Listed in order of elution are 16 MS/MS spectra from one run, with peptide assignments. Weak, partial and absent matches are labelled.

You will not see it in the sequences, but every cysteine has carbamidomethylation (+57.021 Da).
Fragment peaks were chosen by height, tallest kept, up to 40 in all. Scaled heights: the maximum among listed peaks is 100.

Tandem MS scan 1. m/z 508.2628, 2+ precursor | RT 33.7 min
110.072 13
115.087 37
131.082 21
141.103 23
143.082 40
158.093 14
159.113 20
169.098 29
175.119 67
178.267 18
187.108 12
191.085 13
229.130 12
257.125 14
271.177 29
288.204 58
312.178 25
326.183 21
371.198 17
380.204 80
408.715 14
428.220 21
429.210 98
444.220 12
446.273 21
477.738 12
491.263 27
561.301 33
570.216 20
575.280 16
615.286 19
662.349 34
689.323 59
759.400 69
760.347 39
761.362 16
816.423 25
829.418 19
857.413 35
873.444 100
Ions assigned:
| m/z | ion |
|---|---|
| 175.12 | y1 |
| 446.27 | y4 |
| 561.30 | y5 |
| 662.35 | y6 |
| 759.40 | y7 |
| 380.20 | y7^2 |
| 816.42 | y8 |
| 408.72 | y8^2 |
| 873.44 | y9 |
| 143.08 | b2 |
| 257.13 | b4 |
| 158.09 | y1-NH3 |
| 229.13 | y2-NH3 |
| 371.20 | y7-H2O^2 |
| 428.22 | y9-H2O^2 |
| 115.09 | a2 |
Assignment: AAGGPTDTVAR [near certain]
Modifications: none | Intensity explained: 48% | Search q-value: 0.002 | Source protein: Hypothetical conserved protein (RHE_CH03432, Q2K4P7) | Species: Rhizobium etli

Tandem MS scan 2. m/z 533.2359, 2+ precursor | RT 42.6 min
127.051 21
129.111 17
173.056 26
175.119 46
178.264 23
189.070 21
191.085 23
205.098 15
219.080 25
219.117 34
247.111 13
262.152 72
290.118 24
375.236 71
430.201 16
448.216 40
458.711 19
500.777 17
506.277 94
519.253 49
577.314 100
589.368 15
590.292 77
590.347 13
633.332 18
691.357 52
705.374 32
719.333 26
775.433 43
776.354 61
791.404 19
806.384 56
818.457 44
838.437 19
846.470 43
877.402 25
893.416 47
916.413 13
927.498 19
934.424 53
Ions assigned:
| m/z | ion |
|---|---|
| 175.12 | y1 |
| 262.15 | y2 |
| 448.22 | y4 |
| 519.25 | y5 |
| 590.29 | y6 |
| 719.33 | y7 |
| 776.35 | y8 |
| 877.40 | y9 |
| 934.42 | y10 |
| 189.07 | b2 |
| 290.12 | b3 |
| 916.41 | y10-H2O |
| 458.71 | y10-H2O^2 |
Assignment: MGTGEAAGESR [near certain]
Modifications: none | Intensity explained: 36% | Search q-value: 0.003

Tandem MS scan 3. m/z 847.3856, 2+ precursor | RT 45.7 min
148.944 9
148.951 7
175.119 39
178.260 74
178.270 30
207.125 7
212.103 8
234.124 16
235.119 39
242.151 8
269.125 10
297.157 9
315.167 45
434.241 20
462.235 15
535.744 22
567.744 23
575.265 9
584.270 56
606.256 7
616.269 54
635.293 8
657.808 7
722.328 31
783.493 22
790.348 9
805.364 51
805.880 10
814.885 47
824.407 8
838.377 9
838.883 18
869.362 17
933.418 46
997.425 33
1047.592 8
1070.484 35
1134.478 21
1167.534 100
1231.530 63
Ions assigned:
| m/z | ion |
|---|---|
| 175.12 | y1 |
| 635.29 | y6 |
| 722.33 | y7 |
| 869.36 | y8 |
| 997.43 | y9 |
| 1134.48 | y10 |
| 567.74 | y10^2 |
| 1231.53 | y11 |
| 616.27 | y11^2 |
| 790.35 | y14^2 |
| 315.17 | b3 |
| 462.24 | b4 |
| 824.41 | b7 |
| 805.36 | y8-CH4SO |
| 933.42 | y9-CH4SO |
| 1070.48 | y10-CH4SO |
| 535.74 | y10-CH4SO^2 |
| 1167.53 | y11-CH4SO |
| 584.27 | y11-CH4SO^2 |
| 297.16 | b3-H2O |
| 434.24 | a4 |
| 814.89 | precursor-CH4SO^2 |
| 838.38 | precursor-NH3^2 |
| 838.88 | precursor-NH3^2 isotope |
Assignment: LSNFPHQM(ox)SGGMSQR isolated at M+1 [near certain]
Modifications: oxidation on M8 | Intensity explained: 74% | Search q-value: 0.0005 | Source protein: Dipeptide ABC transporter, ATP-binding protein (dppDch1, Q2KC83) | Species: Rhizobium etli

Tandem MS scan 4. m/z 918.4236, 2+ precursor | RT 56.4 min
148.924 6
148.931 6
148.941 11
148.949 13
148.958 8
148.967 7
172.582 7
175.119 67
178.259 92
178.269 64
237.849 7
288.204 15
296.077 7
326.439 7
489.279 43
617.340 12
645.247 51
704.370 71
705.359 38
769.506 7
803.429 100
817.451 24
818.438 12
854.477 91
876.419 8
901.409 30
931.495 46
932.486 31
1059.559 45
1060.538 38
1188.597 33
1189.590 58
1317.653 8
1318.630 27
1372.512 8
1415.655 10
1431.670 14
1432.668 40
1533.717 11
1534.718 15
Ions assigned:
| m/z | ion |
|---|---|
| 175.12 | y1 |
| 288.20 | y2 |
| 489.28 | y4 |
| 617.34 | y5 |
| 704.37 | y6 |
| 817.45 | y7 |
| 931.50 | y8 |
| 1060.54 | y9 |
| 1189.59 | y10 |
| 1318.63 | y11 |
| 1432.67 | y12 |
| 1533.72 | y13 |
| 1415.66 | y12-NH3 |
| 1534.72 | y13 isotope |
Assignment: SSQTNEEQ(deam)NLSQSNIR [toss-up]; alternatively SSQTNEEQN(deam)LSQSNIR [long shot]; alternatively SSQTN(deam)EEQNLSQSNIR [long shot]
Source protein: Probable succinoglycan biosynthesis transport protein (RHE_CH00229, Q2KDN3) | Species: Rhizobium etli

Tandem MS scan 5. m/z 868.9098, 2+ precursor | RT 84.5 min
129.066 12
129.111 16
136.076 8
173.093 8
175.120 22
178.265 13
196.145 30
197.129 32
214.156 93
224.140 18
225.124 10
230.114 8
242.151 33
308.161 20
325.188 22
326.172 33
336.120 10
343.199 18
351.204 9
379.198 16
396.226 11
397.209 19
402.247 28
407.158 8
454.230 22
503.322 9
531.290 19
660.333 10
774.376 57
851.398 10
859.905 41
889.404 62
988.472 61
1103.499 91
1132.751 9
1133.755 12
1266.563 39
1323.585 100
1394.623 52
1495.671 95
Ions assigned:
| m/z | ion |
|---|---|
| 175.12 | y1 |
| 402.25 | y4 |
| 531.29 | y5 |
| 660.33 | y6 |
| 774.38 | y7 |
| 889.40 | y8 |
| 988.47 | y9 |
| 1103.50 | y10 |
| 1266.56 | y11 |
| 1323.59 | y12 |
| 1394.62 | y13 |
| 1495.67 | y14 |
| 242.15 | b2 |
| 343.20 | b3 |
| 224.14 | b2-H2O |
| 225.12 | b2-NH3 |
| 325.19 | b3-H2O |
| 326.17 | b3-NH3 |
| 396.23 | b4-H2O |
| 397.21 | b4-NH3 |
| 454.23 | b5-NH3 |
| 214.16 | a2 |
| 859.91 | precursor-H2O^2 |
| 129.07 | internal-AG |
| 173.09 | internal-TA |
| 230.11 | internal-TAG |
| 336.12 | internal-GYD |
| 407.16 | internal-AGYD |
| 136.08 | imm Y |
Assignment: QITAGYDVDNEEGAVR [near certain]
Modifications: none | Intensity explained: 85% | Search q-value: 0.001 | Source protein: Porin (ropAch1, Q2KAI4) | Species: Rhizobium etli

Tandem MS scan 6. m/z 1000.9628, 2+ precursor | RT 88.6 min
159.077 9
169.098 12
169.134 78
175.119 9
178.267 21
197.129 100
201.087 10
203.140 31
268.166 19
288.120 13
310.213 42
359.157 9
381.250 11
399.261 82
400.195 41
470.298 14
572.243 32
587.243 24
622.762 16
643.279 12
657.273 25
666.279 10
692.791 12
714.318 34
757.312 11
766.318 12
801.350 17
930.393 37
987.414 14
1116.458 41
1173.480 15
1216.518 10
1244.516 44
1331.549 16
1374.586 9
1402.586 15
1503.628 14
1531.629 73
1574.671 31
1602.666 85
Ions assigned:
| m/z | ion |
|---|---|
| 203.14 | y2 |
| 399.26 | y4 |
| 470.30 | y5 |
| 400.20 | b4 |
| 572.24 | b6 |
| 643.28 | b7 |
| 714.32 | b8 |
| 801.35 | b9 |
| 930.39 | b10 |
| 987.41 | b11 |
| 1116.46 | b12 |
| 1173.48 | b13 |
| 587.24 | b13^2 |
| 1244.52 | b14 |
| 622.76 | b14^2 |
| 1331.55 | b15 |
| 666.28 | b15^2 |
| 1402.59 | b16 |
| 1531.63 | b17 |
| 766.32 | b17^2 |
| 1602.67 | b18 |
| 381.25 | y4-H2O |
| 657.27 | b15-H2O^2 |
| 692.79 | b16-H2O^2 |
| 757.31 | b17-H2O^2 |
| 1216.52 | a14 |
| 1374.59 | a16 |
| 1503.63 | a17 |
| 1574.67 | a18 |
| 159.08 | internal-AS |
| 169.10 | internal-AP |
| 169.13 | internal-PV-CO |
| 197.13 | internal-PV |
| 201.09 | internal-AE |
| 268.17 | internal-APV |
| 288.12 | internal-ASE |
| 310.21 | internal-PVL |
| 359.16 | internal-AASE |
Assignment: RGADGDAASEGEGASAEAPVLA [near certain]
Modifications: none | Intensity explained: 97% | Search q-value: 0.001 | Source protein: Hypothetical conserved protein (RHE_CH03754, Q2K3T3) | Species: Rhizobium etli

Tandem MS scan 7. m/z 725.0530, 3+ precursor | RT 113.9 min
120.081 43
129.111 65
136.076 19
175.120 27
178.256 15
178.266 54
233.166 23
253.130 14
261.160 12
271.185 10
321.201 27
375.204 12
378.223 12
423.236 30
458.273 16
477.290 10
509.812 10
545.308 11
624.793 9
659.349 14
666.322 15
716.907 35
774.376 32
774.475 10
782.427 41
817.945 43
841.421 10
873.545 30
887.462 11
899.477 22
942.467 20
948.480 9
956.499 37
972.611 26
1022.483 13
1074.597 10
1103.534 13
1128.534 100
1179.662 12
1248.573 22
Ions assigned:
| m/z | ion |
|---|---|
| 175.12 | y1 |
| 509.81 | y9^2 |
| 716.91 | y13^2 |
| 782.43 | y14^2 |
| 817.95 | y15^2 |
| 899.48 | y16^2 |
| 956.50 | y17^2 |
| 261.16 | b2 |
| 375.20 | b3 |
| 841.42 | b15-NH3^2 |
| 233.17 | a2 |
| 120.08 | imm F |
| 136.08 | imm Y |
Assignment: FLNYAMGQQTPPPRPSVLR isolated at M+1 [very likely]
Modifications: none | Intensity explained: 35% | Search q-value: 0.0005 | Source protein: Oxidoreductase protein (RHE_PE00226, Q2K0L7) | Species: Rhizobium etli

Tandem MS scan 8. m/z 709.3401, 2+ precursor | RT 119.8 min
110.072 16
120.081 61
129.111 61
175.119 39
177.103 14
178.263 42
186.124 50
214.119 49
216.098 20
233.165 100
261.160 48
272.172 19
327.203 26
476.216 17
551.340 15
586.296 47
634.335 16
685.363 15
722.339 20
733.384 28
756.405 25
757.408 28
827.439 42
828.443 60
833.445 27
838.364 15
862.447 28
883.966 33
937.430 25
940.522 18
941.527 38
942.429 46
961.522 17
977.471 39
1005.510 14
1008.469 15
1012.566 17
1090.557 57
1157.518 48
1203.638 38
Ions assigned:
| m/z | ion |
|---|---|
| 942.43 | y9 |
| 1157.52 | y11 |
| 261.16 | b2 |
| 233.17 | a2 |
| 110.07 | imm H |
| 120.08 | imm F |
Assignment: FLSQGGAWNHVAM [toss-up]

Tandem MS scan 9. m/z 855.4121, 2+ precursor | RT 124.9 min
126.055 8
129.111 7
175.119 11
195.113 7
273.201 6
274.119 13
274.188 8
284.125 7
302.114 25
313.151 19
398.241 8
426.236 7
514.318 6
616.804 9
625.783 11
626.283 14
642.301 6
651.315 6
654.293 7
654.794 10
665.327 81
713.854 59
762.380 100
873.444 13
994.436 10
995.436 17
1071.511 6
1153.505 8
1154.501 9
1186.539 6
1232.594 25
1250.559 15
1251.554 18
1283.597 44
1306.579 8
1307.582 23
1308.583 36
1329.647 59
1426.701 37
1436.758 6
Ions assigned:
| m/z | ion |
|---|---|
| 175.12 | y1 |
| 274.19 | y2 |
| 873.44 | y7 |
| 1232.59 | y10 |
| 616.80 | y10^2 |
| 1329.65 | y11 |
| 665.33 | y11^2 |
| 1426.70 | y12 |
| 713.85 | y12^2 |
| 762.38 | y13^2 |
| 284.13 | b3 |
| 195.11 | internal-PP |
| 651.32 | internal-PPPPFD |
Assignment: DAPPPPFDQVQDQ(deam)VR [long shot]; alternatively DAPPPPFDQ(deam)VQDQVR [long shot]; alternatively DAPPPPFDQVQ(deam)DQVR [long shot]
Source protein: Parvulin-like PPIase (ppiD2, Q2K3R8) | Species: Rhizobium etli

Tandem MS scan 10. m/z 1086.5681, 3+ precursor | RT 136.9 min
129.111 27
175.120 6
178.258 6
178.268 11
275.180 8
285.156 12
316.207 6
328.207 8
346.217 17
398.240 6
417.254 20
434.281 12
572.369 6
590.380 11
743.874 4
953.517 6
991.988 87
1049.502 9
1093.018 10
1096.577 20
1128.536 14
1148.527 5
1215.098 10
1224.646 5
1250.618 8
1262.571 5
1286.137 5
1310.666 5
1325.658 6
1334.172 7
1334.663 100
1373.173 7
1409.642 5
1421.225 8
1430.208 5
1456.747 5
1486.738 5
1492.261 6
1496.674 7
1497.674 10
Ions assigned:
| m/z | ion |
|---|---|
| 175.12 | y1 |
| 1096.58 | y10 |
| 1310.67 | y12 |
| 1373.17 | y26^2 |
| 285.16 | b3 |
| 398.24 | b4 |
| 1486.74 | y14-H2O |
| 743.87 | y14-H2O^2 |
Assignment: GINLLGAESHTDVTMVLGHDVPHTGSTEVIR isolated at M+2 [toss-up]

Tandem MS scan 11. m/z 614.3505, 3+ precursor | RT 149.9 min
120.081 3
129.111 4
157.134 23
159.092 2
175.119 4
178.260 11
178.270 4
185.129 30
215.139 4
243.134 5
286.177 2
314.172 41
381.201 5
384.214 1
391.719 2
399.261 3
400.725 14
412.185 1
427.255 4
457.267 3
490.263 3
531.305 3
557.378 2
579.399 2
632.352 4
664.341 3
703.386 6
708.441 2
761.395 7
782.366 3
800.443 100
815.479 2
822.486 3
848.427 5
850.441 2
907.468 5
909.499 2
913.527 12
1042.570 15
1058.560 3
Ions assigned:
| m/z | ion |
|---|---|
| 175.12 | y1 |
| 557.38 | y5 |
| 391.72 | b7^2 |
| 120.08 | imm F |
Assignment: IVDIHGFSDQAVLAVVR isolated at M+2 [long shot]; alternatively LPALFAELRGIVDDRR [long shot]

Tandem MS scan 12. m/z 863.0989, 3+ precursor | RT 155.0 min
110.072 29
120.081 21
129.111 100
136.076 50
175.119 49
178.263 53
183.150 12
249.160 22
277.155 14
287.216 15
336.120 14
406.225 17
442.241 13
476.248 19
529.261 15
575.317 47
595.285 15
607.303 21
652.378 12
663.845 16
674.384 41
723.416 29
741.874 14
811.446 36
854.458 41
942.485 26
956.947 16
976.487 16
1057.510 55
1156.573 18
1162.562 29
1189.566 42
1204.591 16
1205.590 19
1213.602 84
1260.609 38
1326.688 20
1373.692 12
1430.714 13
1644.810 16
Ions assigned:
| m/z | ion |
|---|---|
| 175.12 | y1 |
| 476.25 | y4 |
| 575.32 | y5 |
| 674.38 | y6 |
| 811.45 | y7 |
| 406.23 | y7^2 |
| 942.49 | y8 |
| 1057.51 | y9 |
| 529.26 | y9^2 |
| 1156.57 | y10 |
| 1213.60 | y11 |
| 607.30 | y11^2 |
| 1326.69 | y12 |
| 663.85 | y12^2 |
| 442.24 | b4 |
| 652.38 | b6 |
| 723.42 | b7 |
| 854.46 | b8 |
| 1189.57 | b11 |
| 595.29 | b11^2 |
| 1260.61 | b12 |
| 1373.69 | b13 |
| 1430.71 | b14 |
| 1644.81 | b16 |
| 336.12 | internal-YGD |
| 110.07 | imm H |
| 136.08 | imm Y |
Assignment: GIRDPLAMYGDALGVDMHVVTAER isolated at M+1 [near certain]
Modifications: none | Intensity explained: 69% | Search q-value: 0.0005 | Source protein: Cell division protein FtsA (ftsA, Q2K6C7) | Species: Rhizobium etli

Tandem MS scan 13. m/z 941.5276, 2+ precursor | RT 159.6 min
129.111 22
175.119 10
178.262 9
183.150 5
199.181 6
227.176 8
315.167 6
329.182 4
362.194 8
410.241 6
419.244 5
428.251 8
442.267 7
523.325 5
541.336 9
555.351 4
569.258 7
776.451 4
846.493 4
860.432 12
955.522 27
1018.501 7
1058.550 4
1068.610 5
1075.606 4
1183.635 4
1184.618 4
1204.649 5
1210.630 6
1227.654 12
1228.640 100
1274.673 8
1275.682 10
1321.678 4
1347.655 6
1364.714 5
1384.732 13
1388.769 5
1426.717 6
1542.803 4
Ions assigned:
| m/z | ion |
|---|---|
| 175.12 | y1 |
| 419.24 | y3 |
| 860.43 | y8 |
| 1018.50 | y10 |
| 1228.64 | y12 |
| 1384.73 | y14 |
| 1542.80 | y16 |
| 227.18 | b2 |
| 555.35 | b6 |
| 1210.63 | y12-H2O |
| 199.18 | a2 |
| 315.17 | internal-SAGV |
| 329.18 | internal-ISAG |
Assignment: IIISAGVPLGTPGATN(deam)MLR [likely]; alternatively IIISAGVPLGTPGATN(deam)MIR [long shot]

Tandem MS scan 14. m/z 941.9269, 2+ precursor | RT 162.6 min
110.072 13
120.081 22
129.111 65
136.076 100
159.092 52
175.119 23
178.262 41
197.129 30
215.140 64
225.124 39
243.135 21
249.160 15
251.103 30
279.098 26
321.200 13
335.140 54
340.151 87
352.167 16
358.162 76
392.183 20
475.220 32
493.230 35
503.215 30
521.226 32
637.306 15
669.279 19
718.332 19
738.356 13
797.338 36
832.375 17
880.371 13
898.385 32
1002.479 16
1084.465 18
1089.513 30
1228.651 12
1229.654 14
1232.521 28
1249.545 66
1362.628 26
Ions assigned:
| m/z | ion |
|---|---|
| 352.17 | y2 |
| 718.33 | y5 |
| 832.38 | y6 |
| 1002.48 | y8 |
| 1089.51 | y9 |
| 1249.55 | y10 |
| 1362.63 | y11 |
| 243.14 | b2 |
| 358.16 | b3 |
| 521.23 | b4 |
| 493.23 | y8-NH3^2 |
| 1232.52 | y10-NH3 |
| 225.12 | b2-H2O |
| 340.15 | b3-H2O |
| 503.22 | b4-H2O |
| 215.14 | a2 |
| 251.10 | internal-DY-CO |
| 279.10 | internal-DY |
| 392.18 | internal-LDY |
| 110.07 | imm H |
| 120.08 | imm F |
| 136.08 | imm Y |
| 159.09 | imm W |
Assignment: ELDYICSGINHQTWF [near certain]
Modifications: only the fixed ones | Intensity explained: 66% | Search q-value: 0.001 | Source protein: Alpha-galactosidase (Melibiase) protein (agaL1, Q2K084) | Species: Rhizobium etli

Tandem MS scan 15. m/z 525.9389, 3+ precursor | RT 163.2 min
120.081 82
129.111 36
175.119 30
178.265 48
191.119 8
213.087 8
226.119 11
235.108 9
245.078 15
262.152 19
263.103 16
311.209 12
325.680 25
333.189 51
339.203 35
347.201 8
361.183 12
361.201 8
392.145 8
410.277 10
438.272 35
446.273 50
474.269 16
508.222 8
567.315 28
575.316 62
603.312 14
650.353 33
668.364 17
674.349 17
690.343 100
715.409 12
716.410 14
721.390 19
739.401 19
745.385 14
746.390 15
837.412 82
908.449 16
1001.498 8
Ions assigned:
| m/z | ion |
|---|---|
| 175.12 | y1 |
| 262.15 | y2 |
| 333.19 | y3 |
| 446.27 | y4 |
| 575.32 | y5 |
| 690.34 | y6 |
| 837.41 | y7 |
| 908.45 | y8 |
| 226.12 | b3 |
| 339.20 | b4 |
| 438.27 | b5 |
| 567.32 | b6 |
| 668.36 | b7 |
| 739.40 | b8 |
| 1001.50 | b10 |
| 650.35 | b7-H2O |
| 721.39 | b8-H2O |
| 311.21 | a4 |
| 410.28 | a5 |
| 235.11 | internal-FD-CO |
| 245.08 | internal-DE |
| 263.10 | internal-FD |
| 392.15 | internal-FDE |
| 120.08 | imm F |
Assignment: PAGLVETAFDELASR [near certain]
Modifications: none | Intensity explained: 74% | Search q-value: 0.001 | Source protein: Hypothetical conserved protein (RHE_CH03643, Q2K438) | Species: Rhizobium etli

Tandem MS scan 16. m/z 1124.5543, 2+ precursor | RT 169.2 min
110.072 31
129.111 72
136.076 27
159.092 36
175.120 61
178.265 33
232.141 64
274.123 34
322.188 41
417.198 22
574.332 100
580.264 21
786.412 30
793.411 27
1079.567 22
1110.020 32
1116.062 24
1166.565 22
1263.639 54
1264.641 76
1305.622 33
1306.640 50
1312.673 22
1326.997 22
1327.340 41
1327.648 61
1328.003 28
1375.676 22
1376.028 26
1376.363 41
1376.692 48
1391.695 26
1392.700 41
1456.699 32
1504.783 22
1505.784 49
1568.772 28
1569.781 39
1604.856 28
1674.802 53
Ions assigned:
| m/z | ion |
|---|---|
| 175.12 | y1 |
| 232.14 | y2 |
| 1568.77 | y14 |
| 580.26 | b5 |
| 1263.64 | y12-CH4SO |
| 1391.70 | y13-CH4SO |
| 1504.78 | y14-CH4SO |
| 136.08 | imm Y |
| 1264.64 | y12-CH4SO isotope |
| 1392.70 | y13-CH4SO isotope |
| 1505.78 | y14-CH4SO isotope |
| 1569.78 | y14 isotope |
Assignment: YSTEVVLQGFNSTLTM(ox)LDGR isolated at M+1 [likely]

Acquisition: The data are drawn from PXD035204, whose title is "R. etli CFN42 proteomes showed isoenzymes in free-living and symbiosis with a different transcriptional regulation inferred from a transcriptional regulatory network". The sample material stems from Rhizobium etli CFN 42. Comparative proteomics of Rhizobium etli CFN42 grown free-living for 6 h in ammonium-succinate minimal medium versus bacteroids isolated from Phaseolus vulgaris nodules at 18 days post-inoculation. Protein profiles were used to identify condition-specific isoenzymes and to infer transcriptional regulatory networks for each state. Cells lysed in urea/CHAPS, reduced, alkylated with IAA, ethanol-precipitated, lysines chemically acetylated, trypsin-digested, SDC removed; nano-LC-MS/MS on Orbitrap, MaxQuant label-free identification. Experimental condition: strain: CFN42; material: free-living cells; setting: free-living culture; time: 6 h growth; medium: minimal medium with ammonium chloride and succinate. Digest: trypsin. Peptides were fragmented with HCD and the spectra were recorded on LTQ.